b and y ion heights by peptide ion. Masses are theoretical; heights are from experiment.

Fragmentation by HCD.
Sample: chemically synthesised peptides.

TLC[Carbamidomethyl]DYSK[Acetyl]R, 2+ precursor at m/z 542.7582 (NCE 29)
175.119	5	y1
215.139	18	b2
345.224	3	y2
375.170	2	b3
432.257	11	y3
435.692	27	y6^2
492.234	5	y7^2
595.320	24	y4
710.347	32	y5
870.377	100	y6
983.461	2	y7

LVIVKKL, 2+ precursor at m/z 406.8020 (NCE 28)
132.102	24	y1
213.160	100	b2
260.197	38	y2
300.726	16	y5^2
326.244	8	b3
341.255	8	b6^2
350.260	8	y6^2
388.292	34	y3
487.360	36	y4
600.444	83	y5
699.513	11	y6

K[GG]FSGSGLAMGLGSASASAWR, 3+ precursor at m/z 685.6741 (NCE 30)
175.119	10	y1
361.198	6	y2
390.214	3	b2
396.206	4	b7^2
431.725	7	b8^2
432.235	10	y3
477.246	2	b3
497.245	3	b9^2
519.267	17	y4
525.755	7	b10^2
531.770	2	y11^2
582.297	2	b11^2
590.305	20	y5
621.299	2	b5
677.337	53	y6
678.321	31	b6
748.374	28	y7
791.405	15	b7
835.406	29	y8
862.442	38	b8
892.427	100	y9
993.482	8	b9
1005.511	8	y10
1050.504	34	b10
1062.533	21	y11
1163.588	3	b11
1193.573	3	y12

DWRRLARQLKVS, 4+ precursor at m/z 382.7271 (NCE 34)
106.050	50	y1
205.118	4	y2
307.662	5	b4^2
318.851	5	b7^3
333.213	2	y3
361.537	16	b8^3
364.204	1	b5^2
399.232	12	b9^3
399.722	2	b6^2
401.251	2	y7^2
409.598	7	y10^3
441.930	100	b10^3
474.953	6	b11^3
477.773	6	b7^2
598.344	11	b9^2
662.391	11	b10^2

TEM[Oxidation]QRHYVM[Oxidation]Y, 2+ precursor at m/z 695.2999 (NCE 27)
231.098	9	b2
329.117	61	y2
400.179	4	b6^2
428.185	17	y3
481.711	48	b7^2
531.245	70	b8^2
580.255	13	y8^2
591.248	4	y4
604.763	100	b9^2
644.776	9	y9^2
662.293	13	b5
728.307	9	y5
799.352	26	b6
884.408	9	y6
962.415	35	b7
1012.467	9	y7
1061.483	43	b8
1159.502	4	y8